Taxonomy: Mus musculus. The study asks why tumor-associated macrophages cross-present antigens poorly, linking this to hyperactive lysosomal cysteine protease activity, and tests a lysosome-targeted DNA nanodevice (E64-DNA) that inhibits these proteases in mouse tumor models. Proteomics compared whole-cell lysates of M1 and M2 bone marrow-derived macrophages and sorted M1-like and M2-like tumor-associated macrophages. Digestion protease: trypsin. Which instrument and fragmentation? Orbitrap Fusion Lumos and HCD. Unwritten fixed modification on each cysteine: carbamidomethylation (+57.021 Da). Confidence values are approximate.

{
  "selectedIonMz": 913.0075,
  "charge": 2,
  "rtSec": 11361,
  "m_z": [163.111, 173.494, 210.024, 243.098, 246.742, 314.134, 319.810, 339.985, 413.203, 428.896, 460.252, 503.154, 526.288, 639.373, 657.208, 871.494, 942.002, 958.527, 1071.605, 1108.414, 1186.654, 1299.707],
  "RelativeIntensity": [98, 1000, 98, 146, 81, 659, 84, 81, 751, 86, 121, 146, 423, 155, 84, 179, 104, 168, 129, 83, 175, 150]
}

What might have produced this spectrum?
1) [Acetyl]-AEAVLIDLSGLQLNAQK	99%

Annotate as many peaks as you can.
460.25 -> y4, 871.49 -> y8, 958.53 -> y9, 1071.61 -> y10, 1186.65 -> y11, 1299.71 -> y12, 243.10 -> b2, 314.13 -> b3, 413.20 -> b4, 526.29 -> b5, 639.37 -> b6

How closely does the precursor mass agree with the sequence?
Calc. m/z 913.0069, error +0.6 ppm.

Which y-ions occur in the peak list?
y4, y8, y9, y10, y11 and y12.

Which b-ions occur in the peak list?
b2, b3, b4, b5 and b6.

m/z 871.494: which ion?
Assignment for m/z 871.494: y8, i.e. the last 8 residues (GLQLNAQK), charge 1+.